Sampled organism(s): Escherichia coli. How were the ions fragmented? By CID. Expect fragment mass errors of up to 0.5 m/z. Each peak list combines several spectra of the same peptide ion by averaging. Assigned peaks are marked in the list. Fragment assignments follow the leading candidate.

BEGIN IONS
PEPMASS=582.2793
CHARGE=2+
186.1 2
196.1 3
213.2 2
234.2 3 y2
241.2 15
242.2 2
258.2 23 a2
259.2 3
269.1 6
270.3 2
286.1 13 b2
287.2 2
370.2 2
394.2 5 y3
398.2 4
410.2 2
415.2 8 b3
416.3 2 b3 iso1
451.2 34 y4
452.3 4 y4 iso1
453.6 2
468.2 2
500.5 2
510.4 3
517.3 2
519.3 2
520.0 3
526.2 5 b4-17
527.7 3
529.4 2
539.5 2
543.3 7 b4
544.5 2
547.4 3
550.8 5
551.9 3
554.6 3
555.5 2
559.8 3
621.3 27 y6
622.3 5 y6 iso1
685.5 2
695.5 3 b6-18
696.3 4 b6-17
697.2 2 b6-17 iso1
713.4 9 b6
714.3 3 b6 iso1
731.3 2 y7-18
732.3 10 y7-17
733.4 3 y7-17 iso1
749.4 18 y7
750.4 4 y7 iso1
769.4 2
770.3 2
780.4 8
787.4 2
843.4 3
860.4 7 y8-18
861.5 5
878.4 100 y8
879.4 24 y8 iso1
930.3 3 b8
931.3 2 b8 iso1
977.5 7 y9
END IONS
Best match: WVEQGIGC[Carbamidomethyl]SK
Match confidence: very high
PTMs: carbamidomethylation on C8 | Molecular formula: C50H78N14O16S | Matched intensity: 75% | Bonds covered: 7 of 9 | Source protein: Malate synthase G (glcB, P37330) | Order not shown by the fragments: G5-I6, S9-K10